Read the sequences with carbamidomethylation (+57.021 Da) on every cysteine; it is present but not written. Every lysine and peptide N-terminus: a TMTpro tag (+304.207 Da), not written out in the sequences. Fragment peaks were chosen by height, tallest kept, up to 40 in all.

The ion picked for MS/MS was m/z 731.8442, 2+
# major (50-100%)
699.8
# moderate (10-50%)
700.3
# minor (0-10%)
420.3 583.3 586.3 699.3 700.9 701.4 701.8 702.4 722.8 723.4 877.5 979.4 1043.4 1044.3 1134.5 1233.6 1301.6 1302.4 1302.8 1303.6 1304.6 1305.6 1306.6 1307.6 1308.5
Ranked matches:
- DYFM(ox)PCPGR [strong]
Mods: oxidation on M4
Formula: C58[13C]7H96N14[15N]2O18S2
Theoretical neutral mass: 1461.6705 Da
Error: +2.3 ppm
Explained intensity: 8%
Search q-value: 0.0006
Observed mass: 1461.674 Da
Ions assigned:
b1 420.3
b2 583.3
precursor-H2O(2+) 722.8
b4 877.5
y8 1043.4
y8 iso1 1044.3
b6 1134.5

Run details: organism=Macaca mulatta. Sample conditions: run type: fraction series; material: seminal fluid; mixed conditions: pre-THC, moderate THC, heavy THC and post-discontinuation samples plus pooled reference. The proteins were cleaved with trypsin. Spectra were acquired on Orbitrap Fusion. The fragment scans are low resolution (about ±0.5 m/z).